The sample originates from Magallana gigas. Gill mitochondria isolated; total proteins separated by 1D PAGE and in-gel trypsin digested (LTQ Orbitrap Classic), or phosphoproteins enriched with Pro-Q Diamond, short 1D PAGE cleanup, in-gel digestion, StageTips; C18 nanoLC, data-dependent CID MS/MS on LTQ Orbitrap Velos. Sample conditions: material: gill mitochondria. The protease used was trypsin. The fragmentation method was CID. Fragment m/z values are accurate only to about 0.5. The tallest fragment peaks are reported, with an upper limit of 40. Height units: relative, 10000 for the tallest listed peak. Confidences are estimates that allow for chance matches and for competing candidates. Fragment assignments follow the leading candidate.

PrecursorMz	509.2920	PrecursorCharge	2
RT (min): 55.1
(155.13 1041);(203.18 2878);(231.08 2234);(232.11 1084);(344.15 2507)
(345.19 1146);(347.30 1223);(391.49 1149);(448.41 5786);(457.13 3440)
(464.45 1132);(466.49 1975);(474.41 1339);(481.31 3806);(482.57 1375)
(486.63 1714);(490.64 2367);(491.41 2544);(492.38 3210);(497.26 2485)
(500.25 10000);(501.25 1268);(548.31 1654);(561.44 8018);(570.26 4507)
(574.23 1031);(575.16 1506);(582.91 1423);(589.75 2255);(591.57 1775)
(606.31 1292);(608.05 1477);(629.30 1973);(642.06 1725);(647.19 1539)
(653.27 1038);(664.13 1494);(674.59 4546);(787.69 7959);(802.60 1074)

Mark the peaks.
347.30: y3 +DGR
448.41: y4 +T
561.44: y5 +L
674.59: y6 +L
787.69: y7 +L
231.08: b2 +VM
344.15: b3 +L
457.13: b4 +L
570.26: b5 +L
203.18: a2
500.25: p-H2O++

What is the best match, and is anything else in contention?
VMLLLTDGR [near certain, 99%]

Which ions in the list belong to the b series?
b2, b3, b4 and b5.

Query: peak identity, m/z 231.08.
What appears at m/z 231.08 is b2, namely the first 2 residues (VM), charge 1+.

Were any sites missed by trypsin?
Count: 0.

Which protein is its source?
Fibropellin-3 (CGI_10027000, K1RQ18), residues 287 to 295.